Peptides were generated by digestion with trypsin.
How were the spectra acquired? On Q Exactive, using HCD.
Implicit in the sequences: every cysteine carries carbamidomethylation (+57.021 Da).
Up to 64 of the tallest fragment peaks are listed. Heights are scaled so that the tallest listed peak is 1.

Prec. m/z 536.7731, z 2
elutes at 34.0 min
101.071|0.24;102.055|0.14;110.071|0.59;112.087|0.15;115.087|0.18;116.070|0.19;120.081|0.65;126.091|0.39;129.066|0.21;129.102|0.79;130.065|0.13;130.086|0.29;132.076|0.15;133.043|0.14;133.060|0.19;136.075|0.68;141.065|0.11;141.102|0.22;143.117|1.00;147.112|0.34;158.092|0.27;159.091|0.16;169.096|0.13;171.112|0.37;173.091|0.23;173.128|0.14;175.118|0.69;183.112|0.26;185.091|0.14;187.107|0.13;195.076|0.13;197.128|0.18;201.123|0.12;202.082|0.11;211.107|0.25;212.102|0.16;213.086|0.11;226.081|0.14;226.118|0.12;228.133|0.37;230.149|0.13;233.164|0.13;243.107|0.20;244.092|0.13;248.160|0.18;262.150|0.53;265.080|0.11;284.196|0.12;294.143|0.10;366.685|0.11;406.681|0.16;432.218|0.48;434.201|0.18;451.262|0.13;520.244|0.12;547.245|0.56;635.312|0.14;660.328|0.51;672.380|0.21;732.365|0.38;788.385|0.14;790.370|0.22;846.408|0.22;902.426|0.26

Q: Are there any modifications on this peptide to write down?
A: No reportable modification.

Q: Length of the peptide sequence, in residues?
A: The peptide is 9 residues long.

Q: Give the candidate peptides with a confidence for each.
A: GLNQLDQER - 99%

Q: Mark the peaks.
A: 175.118 (y1 +R), 432.218 (y3 +QE), 547.245 (y4 +D), 660.328 (y5 +L), 788.385 (y6 +Q), 902.426 (y7 +N), 171.112 (b2 +GL), 158.092 (y1-17), 143.117 (a2), 101.071 (imm Q), 102.055 (imm E), 112.087 (imm R-17)

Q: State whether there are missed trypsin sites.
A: There are none.

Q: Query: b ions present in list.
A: b2.

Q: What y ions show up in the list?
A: y1, y3, y4, y5, y6 and y7.